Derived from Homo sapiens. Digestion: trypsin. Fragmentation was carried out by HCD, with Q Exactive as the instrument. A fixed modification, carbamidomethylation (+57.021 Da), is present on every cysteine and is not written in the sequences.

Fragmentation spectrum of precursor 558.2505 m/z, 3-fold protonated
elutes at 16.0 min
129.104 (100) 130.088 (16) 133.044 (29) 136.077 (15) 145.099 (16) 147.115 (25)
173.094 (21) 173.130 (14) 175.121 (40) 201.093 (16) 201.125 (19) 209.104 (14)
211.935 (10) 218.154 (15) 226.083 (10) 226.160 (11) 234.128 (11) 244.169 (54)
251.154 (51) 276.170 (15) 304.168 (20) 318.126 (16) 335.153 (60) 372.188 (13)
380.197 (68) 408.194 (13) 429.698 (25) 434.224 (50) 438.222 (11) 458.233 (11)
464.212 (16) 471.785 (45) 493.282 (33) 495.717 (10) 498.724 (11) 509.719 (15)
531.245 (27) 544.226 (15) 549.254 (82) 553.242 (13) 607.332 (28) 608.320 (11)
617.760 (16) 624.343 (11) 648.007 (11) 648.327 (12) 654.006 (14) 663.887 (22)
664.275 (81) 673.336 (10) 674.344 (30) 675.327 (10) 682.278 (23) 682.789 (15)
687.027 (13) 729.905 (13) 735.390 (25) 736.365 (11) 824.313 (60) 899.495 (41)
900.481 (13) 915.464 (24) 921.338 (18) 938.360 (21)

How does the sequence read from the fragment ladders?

The 3+ precursor at m/z 558.2505 corresponds to a neutral mass of 1671.730 Da.

Here is the y series, read from the C-terminus and starting from water plus a proton (19.018):
y1 175.121: +156.103 = R
y2 335.153: +160.032 = C(+57.02)
y3 434.224: +99.071 = V
y4 549.254: +115.030 = D
y5 664.275: +115.021 = D
y6 824.313: +160.038 = C(+57.02)
y7 938.360: +114.047 = N
Gap between the last y ion and the whole peptide (MH+): 734.38 = unidentified residues

The b series is read from the N-terminus and starts from a proton (1.007):
b2 251.154: +250.147 = possibly H + L/I
b3 380.197: +129.043 = E
b4 493.282: +113.085 = L/I
b5 607.332: +114.050 = N
b6 735.390: +128.058 = Q

From these steps alone: <250.147>ELNQNCDDVCR. Any L could be I.

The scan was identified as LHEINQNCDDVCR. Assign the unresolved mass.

250.147 Da is LH, whose residues add up to 250.143.
Whole peptide: calculated 1671.709 Da, measured 1671.730.

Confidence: very high
Peak annotations:
m/z 133.044: imm(C(cam))
m/z 175.121: y_1
m/z 209.104: y_3-NH3^2
m/z 251.154: b_2
m/z 304.168: b_5^2
m/z 318.126: y_2-NH3
m/z 335.153: y_2
m/z 380.197: b_3
m/z 434.224: y_3
m/z 493.282: b_4
m/z 531.245: y_4-H2O
m/z 549.254: y_4
m/z 607.332: b_5
m/z 664.275: y_5
m/z 735.390: b_6
m/z 824.313: y_6
m/z 921.338: y_7-NH3
m/z 938.360: y_7